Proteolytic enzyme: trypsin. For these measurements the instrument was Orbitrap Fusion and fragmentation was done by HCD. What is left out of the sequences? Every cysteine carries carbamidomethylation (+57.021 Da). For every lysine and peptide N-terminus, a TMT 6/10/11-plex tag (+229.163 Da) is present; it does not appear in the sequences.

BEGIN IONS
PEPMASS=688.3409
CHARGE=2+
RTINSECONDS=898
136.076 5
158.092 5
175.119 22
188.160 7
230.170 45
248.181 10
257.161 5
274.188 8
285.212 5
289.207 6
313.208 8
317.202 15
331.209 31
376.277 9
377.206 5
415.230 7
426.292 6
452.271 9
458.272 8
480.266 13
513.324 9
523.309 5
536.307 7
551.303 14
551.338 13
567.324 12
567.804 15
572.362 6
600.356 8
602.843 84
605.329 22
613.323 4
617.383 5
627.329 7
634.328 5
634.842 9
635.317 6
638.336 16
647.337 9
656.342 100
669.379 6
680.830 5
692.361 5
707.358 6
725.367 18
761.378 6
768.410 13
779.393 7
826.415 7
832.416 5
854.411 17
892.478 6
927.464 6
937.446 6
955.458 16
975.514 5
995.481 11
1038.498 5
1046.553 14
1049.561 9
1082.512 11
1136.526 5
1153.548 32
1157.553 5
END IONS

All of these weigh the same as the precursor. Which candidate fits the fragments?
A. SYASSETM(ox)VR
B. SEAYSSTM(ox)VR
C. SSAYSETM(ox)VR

Option A. Looking at matched b and y ions, we get 9 for A, 5 for B and 7 for C.

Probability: 99%
Fragment ions:
immonium Y: 136.076
y1-NH3: 158.092
y1: 175.119
intact tag: 230.170
y2-NH3: 257.161
y2: 274.188
a1: 289.207
b1: 317.202
a2: 452.271
y4-CH4SO: 458.272
b2: 480.266
a3: 523.309
b3: 551.303
b4: 638.336
parent-CH4SO^2+: 656.342
b5-H2O: 707.358
b5: 725.367
y7-CH4SO: 761.378
a6: 826.415
y8-CH4SO: 832.416
b6: 854.411
a7: 927.464
b7-H2O: 937.446
b7: 955.458
y9-CH4SO: 995.481
b8-CH4SO: 1038.498